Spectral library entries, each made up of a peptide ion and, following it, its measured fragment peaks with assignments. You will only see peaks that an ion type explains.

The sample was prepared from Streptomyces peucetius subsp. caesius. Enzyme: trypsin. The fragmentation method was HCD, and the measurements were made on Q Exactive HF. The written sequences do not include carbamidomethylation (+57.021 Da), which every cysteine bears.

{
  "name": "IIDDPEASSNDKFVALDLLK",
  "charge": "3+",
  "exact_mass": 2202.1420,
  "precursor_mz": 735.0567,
  "peaks": [[171.113,7,"internal VA"],[199.108,7,"internal PE-CO"],[199.181,100,"a2+"],[201.123,7,"internal ID-CO"],[227.103,22,"internal PE"],[227.175,23,"b2+"],[229.119,9,"internal ID"],[260.197,12,"y2+"],[298.141,18,"internal PEA"],[300.156,6,"internal ALD"],[342.205,11,"b3+"],[344.147,6,"internal IDD"],[373.280,13,"y3+"],[413.241,4,"internal ALDL"],[457.158,6,"internal DDPE"],[488.309,11,"y4+"],[601.392,5,"y5+"],[672.431,14,"y6+"],[725.402,5,"y13++"],[760.920,10,"y14++"],[771.496,6,"y7+"],[873.966,39,"y16++"],[918.571,11,"y8+"],[931.480,6,"y17++"],[988.996,14,"y18++"],[1046.663,4,"y9+"],[1362.769,9,"y12+"],[1449.793,12,"y13+"]]
}
Confidence: 0.99